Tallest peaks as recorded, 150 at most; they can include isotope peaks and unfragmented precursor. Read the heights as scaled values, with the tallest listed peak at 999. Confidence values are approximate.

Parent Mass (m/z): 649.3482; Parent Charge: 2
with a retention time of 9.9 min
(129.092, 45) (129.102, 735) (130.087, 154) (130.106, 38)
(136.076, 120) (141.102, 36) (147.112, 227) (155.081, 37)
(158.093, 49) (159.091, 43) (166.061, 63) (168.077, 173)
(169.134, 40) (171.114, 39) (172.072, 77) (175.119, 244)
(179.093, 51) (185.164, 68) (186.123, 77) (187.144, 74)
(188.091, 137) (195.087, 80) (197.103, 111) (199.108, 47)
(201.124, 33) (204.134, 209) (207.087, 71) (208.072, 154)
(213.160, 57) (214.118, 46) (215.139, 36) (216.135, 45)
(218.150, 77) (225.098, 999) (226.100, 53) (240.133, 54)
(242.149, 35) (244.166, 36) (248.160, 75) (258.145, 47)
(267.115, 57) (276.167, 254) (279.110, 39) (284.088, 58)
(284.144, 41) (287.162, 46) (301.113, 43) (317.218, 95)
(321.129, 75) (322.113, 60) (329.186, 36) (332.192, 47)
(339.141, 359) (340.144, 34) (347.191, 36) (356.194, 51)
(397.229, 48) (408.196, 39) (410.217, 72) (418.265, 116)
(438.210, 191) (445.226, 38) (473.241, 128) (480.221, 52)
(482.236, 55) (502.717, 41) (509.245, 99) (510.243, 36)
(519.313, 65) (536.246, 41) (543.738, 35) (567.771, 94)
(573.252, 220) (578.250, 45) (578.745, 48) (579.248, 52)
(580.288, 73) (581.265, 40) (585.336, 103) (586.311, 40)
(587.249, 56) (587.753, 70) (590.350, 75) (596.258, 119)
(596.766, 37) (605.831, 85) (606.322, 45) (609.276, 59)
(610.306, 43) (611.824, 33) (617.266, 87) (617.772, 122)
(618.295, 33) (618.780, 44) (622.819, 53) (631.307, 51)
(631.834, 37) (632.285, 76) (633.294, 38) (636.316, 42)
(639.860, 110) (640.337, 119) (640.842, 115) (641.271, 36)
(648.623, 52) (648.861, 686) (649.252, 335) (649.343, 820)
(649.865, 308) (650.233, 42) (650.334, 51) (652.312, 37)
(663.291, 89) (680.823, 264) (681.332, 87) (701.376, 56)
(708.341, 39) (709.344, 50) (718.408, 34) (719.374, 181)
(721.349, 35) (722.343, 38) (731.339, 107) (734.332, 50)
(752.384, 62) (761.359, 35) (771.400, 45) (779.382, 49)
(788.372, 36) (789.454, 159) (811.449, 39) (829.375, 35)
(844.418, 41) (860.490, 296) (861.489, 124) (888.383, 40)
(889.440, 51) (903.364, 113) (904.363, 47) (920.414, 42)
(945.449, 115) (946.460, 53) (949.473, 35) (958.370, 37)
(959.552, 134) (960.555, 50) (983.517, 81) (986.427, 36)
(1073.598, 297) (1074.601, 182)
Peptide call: SHNVAAQATTLGK (0.99)
Chemical formula: C54H92N18O19 | Mass error: +2.5 ppm | Stretches of unproven order: none
Fragment annotation: 147.112 -> y1 +K; 204.134 -> y2 +G; 317.218 -> y3 +L; 418.265 -> y4 +T; 519.313 -> y5 +T; 590.350 -> y6 +A; 718.408 -> y7 +Q; 789.454 -> y8 +A; 860.490 -> y9 +A; 959.552 -> y10 +V; 1073.598 -> y11 +N; 605.831 -> y12++ +H; 225.098 -> b2 +SH; 339.141 -> b3 +N; 438.210 -> b4 +V; 509.245 -> b5 +A; 580.288 -> b6 +A; 708.341 -> b7 +Q; 779.382 -> b8 +A; 129.102 -> y1-H2O; 130.087 -> y1-NH3; 186.123 -> y2-H2O; 287.162 -> y6-NH3++; 701.376 -> y7-NH3; 207.087 -> b2-H2O; 321.129 -> b3-H2O; 322.113 -> b3-NH3; 482.236 -> b10-H2O++; 197.103 -> a2; 410.217 -> a4; 640.337 -> parent-H2O++; 649.343 -> parent++; 171.114 -> int. VA; 187.144 -> int. TL-CO; 214.118 -> int. NV; 215.139 -> int. TL; 242.149 -> int. VAA; 356.194 -> int. NVAA; 130.106 -> y1-H2O isotope; 226.100 -> b2 isotope; 340.144 -> b3 isotope; 640.842 -> parent-H2O++ isotope; 861.489 -> y9 isotope; 960.555 -> y10 isotope; 1074.601 -> y11 isotope
Probable co-eluting peptide: GNEWTPESGTHAAHPNSR, charge 3, m/z 649.96; its peaks: 172.072 -> b2; 175.119 -> y1; 301.113 -> b3; 610.306 -> y5; 752.384 -> y7; 889.440 -> y8

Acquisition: Digest: trypsin. Measured on Q Exactive HF (HCD).